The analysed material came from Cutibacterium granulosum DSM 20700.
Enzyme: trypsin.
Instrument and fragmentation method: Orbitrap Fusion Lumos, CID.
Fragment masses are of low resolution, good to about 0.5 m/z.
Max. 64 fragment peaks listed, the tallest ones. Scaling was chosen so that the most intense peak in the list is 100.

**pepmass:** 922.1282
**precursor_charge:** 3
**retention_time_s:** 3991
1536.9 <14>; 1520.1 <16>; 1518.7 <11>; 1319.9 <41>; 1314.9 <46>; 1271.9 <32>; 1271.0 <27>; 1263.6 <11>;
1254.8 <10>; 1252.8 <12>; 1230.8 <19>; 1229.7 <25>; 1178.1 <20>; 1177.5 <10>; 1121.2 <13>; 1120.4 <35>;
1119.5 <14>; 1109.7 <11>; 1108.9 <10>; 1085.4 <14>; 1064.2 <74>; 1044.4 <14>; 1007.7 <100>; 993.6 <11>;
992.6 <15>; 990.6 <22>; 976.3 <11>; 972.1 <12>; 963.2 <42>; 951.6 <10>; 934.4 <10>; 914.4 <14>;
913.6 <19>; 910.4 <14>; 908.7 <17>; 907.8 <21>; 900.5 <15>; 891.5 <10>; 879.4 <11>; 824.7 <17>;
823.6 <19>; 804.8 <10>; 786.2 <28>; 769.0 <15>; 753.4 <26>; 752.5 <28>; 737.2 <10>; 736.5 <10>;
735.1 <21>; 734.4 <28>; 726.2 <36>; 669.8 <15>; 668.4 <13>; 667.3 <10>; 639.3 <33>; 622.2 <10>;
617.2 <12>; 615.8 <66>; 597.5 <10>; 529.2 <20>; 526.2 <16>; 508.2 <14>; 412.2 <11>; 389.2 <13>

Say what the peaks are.
y5+: 529.2
y12+: 1229.7
y12++: 615.8
y15++ +ILD: 786.2
y18++ +GAD: 907.8
y22++: 1120.4
y24++ +WD: 1271.0
b4+: 526.2
b5+ +L: 639.3
b6+ +L: 752.5
b7+ +A: 823.6
b7++: 412.2
b8+ +Q: 951.6
y6-NH3+: 668.4
b4-H2O+: 508.2
b6-H2O+: 734.4
b8-NH3+: 934.4
b21-H2O++: 1109.7
b11-NH3+ or y23++: 1177.5
y12+ isotope: 1230.8

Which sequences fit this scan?
  HSWDLLAQGADILDIGGESTRPGAER | near certain

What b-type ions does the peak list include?
b4, b5, b6, b7 and b8.

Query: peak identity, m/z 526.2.
The annotation at m/z 526.2 is b4+, which stands for the first 4 residues (HSWD), charge 1+.

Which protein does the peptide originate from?
Dihydropteroate synthase (H641_05205, U1GF95), residues 44 to 69.

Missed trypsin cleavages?
Missed sites: 0.